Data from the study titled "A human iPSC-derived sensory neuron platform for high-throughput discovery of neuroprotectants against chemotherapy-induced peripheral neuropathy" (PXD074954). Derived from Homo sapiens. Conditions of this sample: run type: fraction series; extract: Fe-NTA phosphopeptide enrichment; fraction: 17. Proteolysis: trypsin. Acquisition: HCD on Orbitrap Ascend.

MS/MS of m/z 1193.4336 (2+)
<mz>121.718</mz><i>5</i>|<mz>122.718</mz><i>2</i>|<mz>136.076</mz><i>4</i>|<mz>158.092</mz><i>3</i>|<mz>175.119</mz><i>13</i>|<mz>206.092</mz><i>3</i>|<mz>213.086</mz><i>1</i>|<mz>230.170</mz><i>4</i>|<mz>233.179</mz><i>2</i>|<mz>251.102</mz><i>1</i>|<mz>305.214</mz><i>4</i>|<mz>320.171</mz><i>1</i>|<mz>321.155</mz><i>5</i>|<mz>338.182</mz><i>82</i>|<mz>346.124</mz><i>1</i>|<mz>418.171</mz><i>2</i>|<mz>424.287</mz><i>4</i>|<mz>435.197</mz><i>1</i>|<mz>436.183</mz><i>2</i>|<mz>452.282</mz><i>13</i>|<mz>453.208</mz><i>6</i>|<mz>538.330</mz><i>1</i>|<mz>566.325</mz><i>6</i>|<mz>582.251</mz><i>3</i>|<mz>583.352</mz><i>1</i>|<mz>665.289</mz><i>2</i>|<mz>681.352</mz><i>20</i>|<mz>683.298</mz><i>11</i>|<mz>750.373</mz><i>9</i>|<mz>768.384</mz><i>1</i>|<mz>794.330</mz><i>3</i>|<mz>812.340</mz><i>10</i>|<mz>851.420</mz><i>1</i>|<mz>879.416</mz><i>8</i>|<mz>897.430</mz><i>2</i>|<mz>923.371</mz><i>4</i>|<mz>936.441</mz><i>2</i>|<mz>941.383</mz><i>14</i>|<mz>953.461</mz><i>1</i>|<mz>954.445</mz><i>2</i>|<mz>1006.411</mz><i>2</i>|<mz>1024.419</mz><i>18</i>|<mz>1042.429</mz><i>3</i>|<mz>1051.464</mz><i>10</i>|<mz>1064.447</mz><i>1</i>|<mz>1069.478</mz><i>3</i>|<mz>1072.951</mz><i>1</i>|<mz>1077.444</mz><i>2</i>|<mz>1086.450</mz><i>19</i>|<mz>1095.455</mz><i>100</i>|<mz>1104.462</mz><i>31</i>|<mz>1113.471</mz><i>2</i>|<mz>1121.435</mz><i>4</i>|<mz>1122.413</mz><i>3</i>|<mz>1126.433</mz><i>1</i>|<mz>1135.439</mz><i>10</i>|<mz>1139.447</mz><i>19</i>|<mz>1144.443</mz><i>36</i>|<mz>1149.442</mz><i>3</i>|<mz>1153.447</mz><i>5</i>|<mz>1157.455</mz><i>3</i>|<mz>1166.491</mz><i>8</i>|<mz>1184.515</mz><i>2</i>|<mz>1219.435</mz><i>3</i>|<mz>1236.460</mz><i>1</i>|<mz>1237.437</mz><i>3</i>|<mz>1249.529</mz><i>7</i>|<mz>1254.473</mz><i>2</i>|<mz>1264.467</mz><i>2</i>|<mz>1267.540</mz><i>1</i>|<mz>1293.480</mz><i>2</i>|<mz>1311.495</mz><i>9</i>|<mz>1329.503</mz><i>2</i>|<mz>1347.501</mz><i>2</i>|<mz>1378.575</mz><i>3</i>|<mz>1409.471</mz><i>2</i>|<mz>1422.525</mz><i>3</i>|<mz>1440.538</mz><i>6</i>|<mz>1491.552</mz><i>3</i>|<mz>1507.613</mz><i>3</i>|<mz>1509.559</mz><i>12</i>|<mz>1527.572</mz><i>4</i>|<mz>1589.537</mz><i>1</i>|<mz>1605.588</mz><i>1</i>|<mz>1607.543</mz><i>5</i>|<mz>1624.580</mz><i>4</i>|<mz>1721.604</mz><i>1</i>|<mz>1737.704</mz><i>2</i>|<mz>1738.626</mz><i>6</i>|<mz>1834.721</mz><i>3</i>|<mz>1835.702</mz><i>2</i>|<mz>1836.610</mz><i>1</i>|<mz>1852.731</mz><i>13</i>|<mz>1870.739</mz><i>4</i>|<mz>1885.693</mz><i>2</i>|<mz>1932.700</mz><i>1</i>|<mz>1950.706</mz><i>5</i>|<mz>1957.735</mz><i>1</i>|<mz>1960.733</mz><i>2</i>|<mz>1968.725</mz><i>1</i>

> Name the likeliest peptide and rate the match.
(tmtpro)-FNDS(ph)EGDDT(ph)EETEDYR
Confidence: confident, 99%

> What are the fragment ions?
175.119 (y1); 338.182 (y2); 453.208 (y3); 582.251 (y4); 683.298 (y5); 812.340 (y6); 941.383 (y7); 1409.471 (y11); 452.282 (b1); 566.325 (b2); 681.352 (b3); 1149.442 (b7); 1264.467 (b8); 158.092 (y1-NH3); 320.171 (y2-H2O); 321.155 (y2-NH3); 435.197 (y3-H2O); 436.183 (y3-NH3); 665.289 (y5-H2O); 794.330 (y6-H2O); 923.371 (y7-H2O); 1024.419 (y8-H3PO4); 1139.447 (y9-H3PO4); 1254.473 (y10-H3PO4); 1311.495 (y11-H3PO4); 1440.538 (y12-H3PO4); 1607.543 (y13-H3PO4); 1836.610 (y15-H3PO4); 750.373 (b4-H3PO4); 879.416 (b5-H3PO4); 936.441 (b6-H3PO4); 1051.464 (b7-H3PO4); 1166.491 (b8-H3PO4); 1347.501 (b9-H3PO4); 1605.588 (b11-H3PO4); 1950.706 (b14-H3PO4); 424.287 (a1); 538.330 (a2); 1144.443 (precursor-H3PO4 2+); 346.124 (int TED); 136.076 (imm(Y)); 305.214 (tag ion)

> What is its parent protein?
Bcl-2-associated transcription factor 1 (BCLAF1, Q9NYF8), residues 394 to 409.

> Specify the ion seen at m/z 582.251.
m/z 582.251 is labelled y4, which refers to the last 4 residues (EDYR), charge 1+.

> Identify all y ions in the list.
y1, y2, y3, y4, y5, y6, y7 and y11.